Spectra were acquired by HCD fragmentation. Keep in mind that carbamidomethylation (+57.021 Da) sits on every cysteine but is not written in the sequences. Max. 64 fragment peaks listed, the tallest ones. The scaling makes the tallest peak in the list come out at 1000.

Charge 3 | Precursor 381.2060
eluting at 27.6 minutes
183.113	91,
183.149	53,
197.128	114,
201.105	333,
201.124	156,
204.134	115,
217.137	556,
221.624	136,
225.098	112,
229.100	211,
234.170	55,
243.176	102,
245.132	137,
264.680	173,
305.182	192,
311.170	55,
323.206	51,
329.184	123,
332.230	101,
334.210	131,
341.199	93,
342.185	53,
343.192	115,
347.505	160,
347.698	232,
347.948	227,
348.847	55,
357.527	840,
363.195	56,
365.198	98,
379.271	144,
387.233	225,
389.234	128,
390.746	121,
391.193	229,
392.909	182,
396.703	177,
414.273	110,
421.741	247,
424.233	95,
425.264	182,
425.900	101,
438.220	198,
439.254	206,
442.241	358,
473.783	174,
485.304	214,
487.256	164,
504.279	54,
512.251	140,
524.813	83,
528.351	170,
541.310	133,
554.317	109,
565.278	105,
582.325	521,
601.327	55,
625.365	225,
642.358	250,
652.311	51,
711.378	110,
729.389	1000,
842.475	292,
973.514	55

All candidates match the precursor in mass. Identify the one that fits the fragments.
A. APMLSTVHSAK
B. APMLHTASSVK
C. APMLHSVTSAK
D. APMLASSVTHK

Candidate A. Ion types: b and y; matched: 11 for A, 6 for B, 7 for C and 6 for D.

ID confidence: near certain
Annotated peaks:
* 201.124 = y2-NH3
* 221.624 = y4++
* 305.182 = y3
* 342.185 = internal PML
* 357.527 = y10+++
* 365.198 = y7++
* 421.741 = y8++
* 424.233 = y4-H2O
* 442.241 = y4
* 487.256 = y9++
* 541.310 = y5
* 642.358 = y6
* 711.378 = y7-H2O
* 729.389 = y7
* 842.475 = y8
* 973.514 = y9